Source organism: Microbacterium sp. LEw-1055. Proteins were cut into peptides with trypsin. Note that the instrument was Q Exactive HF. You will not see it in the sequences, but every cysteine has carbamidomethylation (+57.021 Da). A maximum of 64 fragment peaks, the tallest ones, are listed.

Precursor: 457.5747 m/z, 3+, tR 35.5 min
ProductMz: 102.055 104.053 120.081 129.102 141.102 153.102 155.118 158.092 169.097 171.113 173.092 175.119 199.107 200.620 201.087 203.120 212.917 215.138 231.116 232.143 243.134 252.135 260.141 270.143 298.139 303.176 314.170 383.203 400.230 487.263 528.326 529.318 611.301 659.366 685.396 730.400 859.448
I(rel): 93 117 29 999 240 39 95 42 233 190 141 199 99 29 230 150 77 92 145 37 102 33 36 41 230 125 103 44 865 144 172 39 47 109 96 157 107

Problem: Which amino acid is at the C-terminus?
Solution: R, that is, arginine.

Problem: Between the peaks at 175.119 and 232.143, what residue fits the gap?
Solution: Spacing 57.024 -> glycine (G), residue mass 57.021.

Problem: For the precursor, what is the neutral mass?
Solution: 1369.702 Da; that is (m/z − 1.00728) times 3.

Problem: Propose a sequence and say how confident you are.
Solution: TPAEIEAMKPAGR, 99%

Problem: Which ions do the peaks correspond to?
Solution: {"y1": 175.119, "y2": 232.143, "y3": 303.176, "y4": 400.230, "y4²⁺": 200.620, "y5": 528.326, "y6": 659.366, "y7": 730.400, "y8": 859.448, "b2": 199.107, "b3": 270.143, "y1-NH3": 158.092, "y4-NH3": 383.203, "b3-H2O": 252.135, "a2": 171.113, "int(PA-CO)": 141.102, "int(PA)": 169.097, "int(AE-CO)": 173.092, "int(AE)": 201.087, "int(EI-CO)": 215.138, "int(EI)": 243.134, "int(MK)": 260.141, "int(PAE)": 298.139, "int(AEI)": 314.170, "int(PAEIEA)": 611.301, "E immonium": 102.055, "M immonium": 104.053}

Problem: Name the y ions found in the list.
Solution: y1, y2, y3, y4, y5, y6, y7 and y8.